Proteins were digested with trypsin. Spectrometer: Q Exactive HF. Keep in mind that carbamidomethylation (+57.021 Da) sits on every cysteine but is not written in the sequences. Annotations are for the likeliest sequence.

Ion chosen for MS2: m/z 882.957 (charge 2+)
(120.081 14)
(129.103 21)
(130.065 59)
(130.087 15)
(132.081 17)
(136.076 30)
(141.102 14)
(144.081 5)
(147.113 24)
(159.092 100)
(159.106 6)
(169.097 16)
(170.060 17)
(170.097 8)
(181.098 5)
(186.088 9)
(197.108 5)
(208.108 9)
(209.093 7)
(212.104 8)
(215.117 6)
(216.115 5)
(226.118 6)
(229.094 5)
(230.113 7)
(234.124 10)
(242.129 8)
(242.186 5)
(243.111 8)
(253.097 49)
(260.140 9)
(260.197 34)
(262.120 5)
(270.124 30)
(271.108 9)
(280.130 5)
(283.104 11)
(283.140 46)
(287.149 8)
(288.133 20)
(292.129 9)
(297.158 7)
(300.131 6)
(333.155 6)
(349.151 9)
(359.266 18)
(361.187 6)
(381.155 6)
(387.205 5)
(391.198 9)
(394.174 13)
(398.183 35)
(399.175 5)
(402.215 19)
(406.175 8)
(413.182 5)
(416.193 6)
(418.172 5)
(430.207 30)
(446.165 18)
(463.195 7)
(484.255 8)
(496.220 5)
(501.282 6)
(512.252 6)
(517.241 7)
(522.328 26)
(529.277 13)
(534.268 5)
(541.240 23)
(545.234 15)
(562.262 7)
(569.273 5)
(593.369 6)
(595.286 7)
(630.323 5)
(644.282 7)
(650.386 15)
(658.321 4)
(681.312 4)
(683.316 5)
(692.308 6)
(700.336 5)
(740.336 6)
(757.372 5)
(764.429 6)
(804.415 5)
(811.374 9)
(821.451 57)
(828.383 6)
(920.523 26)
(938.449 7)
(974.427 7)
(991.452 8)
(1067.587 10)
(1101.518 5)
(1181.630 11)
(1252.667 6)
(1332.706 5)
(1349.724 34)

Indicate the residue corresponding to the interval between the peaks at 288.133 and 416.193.
Gap: 128.060 | Match: glutamine (Q) | Residue mass: 128.059

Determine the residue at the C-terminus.
Lysine, i.e. K.

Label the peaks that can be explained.
147.113 (y1), 260.197 (y2), 359.266 (y3), 522.328 (y4), 593.369 (y5), 650.386 (y6), 764.429 (y7), 821.451 (y8), 920.523 (y9), 1067.587 (y10), 1181.630 (y11), 1252.667 (y12), 1349.724 (y13), 288.133 (b2), 416.193 (b3), 129.103 (y1-H2O), 130.087 (y1-NH3), 242.186 (y2-H2O), 270.124 (b2-H2O), 398.183 (b3-H2O), 496.220 (b4-NH3), 260.140 (a2), 141.102 (int(PA-CO)), 169.097 (int(PA)), 186.088 (int(AN)), 212.104 (int(TQ-H2O)), 226.118 (int(QP)), 229.094 (int(GNG)), 230.113 (int(TQ)), 234.124 (int(NF-CO)), 262.120 (int(NF)), 283.140 (int(PAN)), 292.129 (int(GAY)), 297.158 (int(QPA)), 300.131 (int(GNGA)), 333.155 (int(ANF)), 361.187 (int(NFV)), 391.198 (int(GAYV)), 406.175 (int(NGAY)), 430.207 (int(PANF)), 529.277 (int(PANFV)), 120.081 (Imm-F), 136.076 (Imm-Y), 159.092 (Imm-W)

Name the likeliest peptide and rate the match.
  WTQPANFVGNGAYVLK, 99%

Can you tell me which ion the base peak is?
The peak at m/z 159.092 comes from Imm-W, that is, the immonium ion of tryptophan.

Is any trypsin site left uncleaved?
There are none.

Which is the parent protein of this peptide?
Periplasmic oligopeptide-binding protein OppA (oppA, B4EXB0, Proteus mirabilis), residues 206 to 221.